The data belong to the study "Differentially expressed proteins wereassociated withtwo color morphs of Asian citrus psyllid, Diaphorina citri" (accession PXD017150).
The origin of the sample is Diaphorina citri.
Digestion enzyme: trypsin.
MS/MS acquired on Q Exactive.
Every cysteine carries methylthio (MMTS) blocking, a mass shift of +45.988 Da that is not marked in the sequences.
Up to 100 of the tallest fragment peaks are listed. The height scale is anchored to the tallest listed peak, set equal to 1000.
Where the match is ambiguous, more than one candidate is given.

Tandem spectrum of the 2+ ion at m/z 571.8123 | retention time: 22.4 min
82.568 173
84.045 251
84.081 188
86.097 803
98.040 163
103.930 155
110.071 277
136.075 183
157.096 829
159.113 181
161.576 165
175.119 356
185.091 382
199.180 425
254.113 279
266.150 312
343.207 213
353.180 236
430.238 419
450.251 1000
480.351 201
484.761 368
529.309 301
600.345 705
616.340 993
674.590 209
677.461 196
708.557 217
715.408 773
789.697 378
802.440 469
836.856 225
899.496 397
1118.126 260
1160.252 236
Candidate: VGSPSVSVSAPR, 0.99
PTMs: none
Formula: C48H83N15O17
Precursor mass error: +0.8 ppm
Explained intensity: 50%
Bond coverage: 9 of 11
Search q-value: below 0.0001
Marked peaks:
ion	m/z
y1	175.119
y3	343.207
y4	430.238
y5	529.309
y6	616.340
y7	715.408
y8	802.440
y9	899.496
y9 2+	450.251
b2	157.096
y10-H2O 2+	484.761
int. SP	185.091